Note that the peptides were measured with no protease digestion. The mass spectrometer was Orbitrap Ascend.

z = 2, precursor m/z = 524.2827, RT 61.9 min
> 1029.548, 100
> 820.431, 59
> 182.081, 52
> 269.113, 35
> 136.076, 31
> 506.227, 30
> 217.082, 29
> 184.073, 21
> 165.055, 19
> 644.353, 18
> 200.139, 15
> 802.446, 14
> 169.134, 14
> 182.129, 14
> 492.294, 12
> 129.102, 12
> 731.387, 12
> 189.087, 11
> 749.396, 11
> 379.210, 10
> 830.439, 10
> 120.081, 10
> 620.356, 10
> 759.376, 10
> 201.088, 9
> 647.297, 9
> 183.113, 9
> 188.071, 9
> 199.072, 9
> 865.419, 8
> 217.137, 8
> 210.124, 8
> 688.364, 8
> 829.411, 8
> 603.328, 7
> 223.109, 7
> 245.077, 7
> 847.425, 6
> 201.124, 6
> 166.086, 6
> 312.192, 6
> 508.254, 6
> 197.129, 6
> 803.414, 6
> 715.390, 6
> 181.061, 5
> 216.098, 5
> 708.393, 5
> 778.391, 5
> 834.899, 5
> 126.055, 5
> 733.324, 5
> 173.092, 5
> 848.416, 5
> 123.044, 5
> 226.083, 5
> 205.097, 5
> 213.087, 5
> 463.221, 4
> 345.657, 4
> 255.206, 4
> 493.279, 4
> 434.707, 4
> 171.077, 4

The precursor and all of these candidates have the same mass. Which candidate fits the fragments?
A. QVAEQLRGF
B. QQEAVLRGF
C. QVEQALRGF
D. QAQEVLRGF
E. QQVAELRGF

Answer: A

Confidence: confident
Fragment matches:
- imm. F, 120.081
- y1, 166.086
- a2, 200.139
- y2-H2O, 205.097
- b2-H2O, 210.124
- y2, 223.109
- y3, 379.210
- y4, 492.294
- y5-NH3, 603.328
- y5, 620.356
- y6-H2O, 731.387
- y6, 749.396
- y7-NH3, 803.414
- y7, 820.431